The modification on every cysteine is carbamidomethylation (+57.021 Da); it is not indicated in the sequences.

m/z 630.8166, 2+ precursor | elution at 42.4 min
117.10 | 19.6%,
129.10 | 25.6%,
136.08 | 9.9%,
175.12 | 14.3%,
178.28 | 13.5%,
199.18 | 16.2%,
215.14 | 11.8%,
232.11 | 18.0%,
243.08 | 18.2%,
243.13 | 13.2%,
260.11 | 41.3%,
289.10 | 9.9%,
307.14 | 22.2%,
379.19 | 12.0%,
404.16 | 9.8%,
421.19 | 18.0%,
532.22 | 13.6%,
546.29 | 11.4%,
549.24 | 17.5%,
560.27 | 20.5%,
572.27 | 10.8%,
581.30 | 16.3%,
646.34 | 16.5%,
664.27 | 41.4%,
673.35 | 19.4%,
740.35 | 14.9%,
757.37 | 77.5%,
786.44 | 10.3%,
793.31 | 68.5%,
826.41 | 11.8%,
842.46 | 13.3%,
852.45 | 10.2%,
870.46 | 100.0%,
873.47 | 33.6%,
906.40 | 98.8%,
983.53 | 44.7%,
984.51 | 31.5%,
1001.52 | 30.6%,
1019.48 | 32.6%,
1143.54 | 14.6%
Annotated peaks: y1-18 at 129.10; y2 at 307.14; y3-17 at 404.16; y3 at 421.19; y4-17 at 532.22; y4 at 549.24; y5 at 664.27; y6 at 793.31; y7 at 906.40; y8 at 1019.48
First choice: QIILEDQNCK (confidence 0.99)
Precursor error: +0.5 ppm; Matched intensity: 34%; Cleavages seen: 7 of 9; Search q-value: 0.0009; Protein match: Myosin-9 (MYH9, P35579); Protein positions: 980-989; Species: Homo sapiens

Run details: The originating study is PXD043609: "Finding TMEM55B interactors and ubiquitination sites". The sample was prepared from Homo sapiens. Experimental condition: strain: U2OS; material: cells; genotype: overexpression of TMEM55B-GFP; extract: GFP immunoprecipitation, gel bands. Peptides were produced with trypsin as the protease. Tandem mass spectra were obtained on Orbitrap Fusion Lumos by means of HCD fragmentation.